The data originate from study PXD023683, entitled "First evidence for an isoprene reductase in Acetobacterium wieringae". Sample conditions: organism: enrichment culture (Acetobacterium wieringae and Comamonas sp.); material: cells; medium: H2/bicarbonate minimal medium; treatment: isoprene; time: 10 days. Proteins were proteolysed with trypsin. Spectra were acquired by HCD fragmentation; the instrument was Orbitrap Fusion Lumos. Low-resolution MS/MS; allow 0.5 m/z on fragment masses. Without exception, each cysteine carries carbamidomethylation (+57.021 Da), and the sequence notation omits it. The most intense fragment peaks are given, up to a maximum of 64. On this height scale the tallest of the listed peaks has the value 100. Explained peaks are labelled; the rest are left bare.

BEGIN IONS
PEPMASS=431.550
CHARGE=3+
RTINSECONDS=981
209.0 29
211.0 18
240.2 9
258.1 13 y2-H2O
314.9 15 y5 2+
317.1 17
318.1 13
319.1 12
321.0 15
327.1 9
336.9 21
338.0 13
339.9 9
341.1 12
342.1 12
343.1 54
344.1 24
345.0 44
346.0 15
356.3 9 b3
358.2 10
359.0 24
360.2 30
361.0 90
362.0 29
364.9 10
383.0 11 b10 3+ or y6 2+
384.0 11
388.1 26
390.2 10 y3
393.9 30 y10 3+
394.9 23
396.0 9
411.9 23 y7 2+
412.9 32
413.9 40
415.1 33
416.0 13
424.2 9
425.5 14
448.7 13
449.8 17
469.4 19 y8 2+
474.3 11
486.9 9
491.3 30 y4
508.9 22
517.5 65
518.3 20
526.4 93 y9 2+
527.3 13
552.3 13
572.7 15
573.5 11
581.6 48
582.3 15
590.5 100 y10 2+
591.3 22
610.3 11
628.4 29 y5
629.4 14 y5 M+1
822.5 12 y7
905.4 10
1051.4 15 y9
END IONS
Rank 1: IKNDGHHTNEK
Reliability: 99%
Mods: none; Molecular formula: C53H85N19O19; Share of listed intensity explained: 29%; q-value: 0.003; Neutral mass: 1291.628 Da